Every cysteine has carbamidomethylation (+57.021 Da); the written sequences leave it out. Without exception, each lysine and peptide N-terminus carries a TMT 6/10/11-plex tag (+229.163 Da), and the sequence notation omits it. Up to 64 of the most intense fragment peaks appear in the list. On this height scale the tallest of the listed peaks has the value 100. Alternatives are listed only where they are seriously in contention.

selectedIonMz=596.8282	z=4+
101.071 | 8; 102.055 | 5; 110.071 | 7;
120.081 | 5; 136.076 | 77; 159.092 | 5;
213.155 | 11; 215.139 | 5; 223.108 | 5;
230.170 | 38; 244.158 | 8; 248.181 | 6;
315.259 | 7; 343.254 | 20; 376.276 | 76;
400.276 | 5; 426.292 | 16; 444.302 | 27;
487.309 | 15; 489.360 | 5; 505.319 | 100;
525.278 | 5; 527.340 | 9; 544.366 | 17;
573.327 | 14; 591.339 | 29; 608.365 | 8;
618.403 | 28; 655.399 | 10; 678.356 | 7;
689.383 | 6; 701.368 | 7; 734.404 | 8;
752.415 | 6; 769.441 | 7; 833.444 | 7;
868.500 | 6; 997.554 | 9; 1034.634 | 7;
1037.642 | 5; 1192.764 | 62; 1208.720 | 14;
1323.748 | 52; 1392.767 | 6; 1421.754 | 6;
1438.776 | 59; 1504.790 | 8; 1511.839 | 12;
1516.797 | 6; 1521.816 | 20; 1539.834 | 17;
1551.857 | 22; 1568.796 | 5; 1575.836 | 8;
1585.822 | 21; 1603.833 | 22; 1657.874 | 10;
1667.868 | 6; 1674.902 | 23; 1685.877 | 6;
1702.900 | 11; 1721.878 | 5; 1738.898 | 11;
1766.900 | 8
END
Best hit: ITM(+15.99)QNLN(+0.98)DRLASYLEK, 0.90
Mods: oxidation on M3 and deamidation on N7
Molecular formula: C98[13C]8H176N24[15N]2O33S
Theoretical neutral mass: 2383.2823 Da
Explained intensity: 73%
Protein's organism: Homo sapiens
Residues the ladder does not order: Q4-N5, R9-A11
Ions assigned: 101.071 imm(Q); 102.055 imm(E); 136.076 imm(Y); 230.170 tag ion; 244.158 y2-H2O++; 315.259 a1+; 343.254 b1+; 376.276 y1+; 426.292 b2-H2O+; 444.302 b2+; 487.309 y2-H2O+; 505.319 y2+; 527.340 b3-CH4SO+; 573.327 b3-H2O+; 591.339 b3+; 618.403 y3+; 655.399 b4-CH4SO+; 769.441 b5-CH4SO+; 833.444 b5+; 868.500 y5+; 997.554 b7-CH4SO+; 1208.720 y8+; 1323.748 y9+; 1421.754 y10-NH3+; 1438.776 y10+; 1516.797 b11+; 1539.834 b12-CH4SO+; 1551.857 y11+; 1575.836 a12+; 1585.822 b12-H2O+; 1603.833 b12+; 1702.900 b13-CH4SO+; 1738.898 a13+; 1766.900 b13+

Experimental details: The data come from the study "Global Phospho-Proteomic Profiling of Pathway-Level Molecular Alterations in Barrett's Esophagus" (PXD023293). Sample from Homo sapiens. Sample details: material: esophageal biopsy; multiplexed: Barrett's esophagus, paired adjacent normal and non-Barrett's control biopsies. Digestion of the proteins employed trypsin. Mass spectrometer used: Q Exactive HF-X. Fragments with a clear isotope pattern were recalculated as singly charged ions.